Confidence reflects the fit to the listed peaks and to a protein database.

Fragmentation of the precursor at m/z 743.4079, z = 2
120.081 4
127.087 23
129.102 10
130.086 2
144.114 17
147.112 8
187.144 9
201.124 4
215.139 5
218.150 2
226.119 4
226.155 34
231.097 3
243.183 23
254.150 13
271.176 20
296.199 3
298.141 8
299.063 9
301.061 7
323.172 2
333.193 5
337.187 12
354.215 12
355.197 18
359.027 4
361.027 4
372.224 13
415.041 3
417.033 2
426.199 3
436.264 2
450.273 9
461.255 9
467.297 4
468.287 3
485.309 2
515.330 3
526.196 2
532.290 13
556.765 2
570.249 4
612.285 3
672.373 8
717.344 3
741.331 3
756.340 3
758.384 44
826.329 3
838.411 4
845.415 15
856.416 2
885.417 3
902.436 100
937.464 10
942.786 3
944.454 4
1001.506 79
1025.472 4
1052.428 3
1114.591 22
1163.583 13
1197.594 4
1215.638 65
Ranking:
* [Carbamyl]-KVTIVGSPEAQWK (tentative)
* K[Carbamyl]VTIVGSPEAQWK (tentative)
Observed mass: 1484.801 Da
Matched peaks (first sequence):
120.081 4 none
127.087 23 none
129.102 10 y1-H2O
130.086 2 y1-NH3
144.114 17 a1
147.112 8 y1
187.144 9 TI-CO internal
201.124 4 VT internal
215.139 5 TI internal
218.150 2 none
226.119 4 none
226.155 34 none
231.097 3 none
243.183 23 a2
254.150 13 b2-NH3
271.176 20 b2
296.199 3 none
298.141 8 PEA internal
299.063 9 none
301.061 7 none
323.172 2 none
333.193 5 y2
337.187 12 none
354.215 12 b3-H2O
355.197 18 b3-NH3
359.027 4 none
361.027 4 none
372.224 13 b3
415.041 3 none
417.033 2 none
426.199 3 PEAQ internal
436.264 2 none
450.273 9 none
461.255 9 y3
467.297 4 b4-H2O
468.287 3 b4-NH3
485.309 2 b4
515.330 3 none
526.196 2 none
532.290 13 y4
556.765 2 none
570.249 4 none
612.285 3 none
672.373 8 none
717.344 3 none
741.331 3 none
756.340 3 none
758.384 44 y6
826.329 3 none
838.411 4 none
845.415 15 y7
856.416 2 none
885.417 3 y8-NH3
902.436 100 y8
937.464 10 none
942.786 3 none
944.454 4 none
1001.506 79 y9
1025.472 4 none
1052.428 3 none
1114.591 22 y10
1163.583 13 none
1197.594 4 none
1215.638 65 y11

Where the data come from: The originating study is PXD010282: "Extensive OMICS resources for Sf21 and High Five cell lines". The study's record names Spodoptera frugiperda and Trichoplusia ni. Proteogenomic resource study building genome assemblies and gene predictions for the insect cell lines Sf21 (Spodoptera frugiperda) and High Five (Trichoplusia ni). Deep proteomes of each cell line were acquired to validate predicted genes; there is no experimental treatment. Sample details: strain: High Five; material: cells; extract: tryptic peptides, high pH reversed-phase prefractionated; method: MaxQuant Andromeda peak list, HCD FTMS. Proteins were cut into peptides with trypsin. Fragment m/z values are singly charged equivalents where a charge could be assigned, and as recorded otherwise.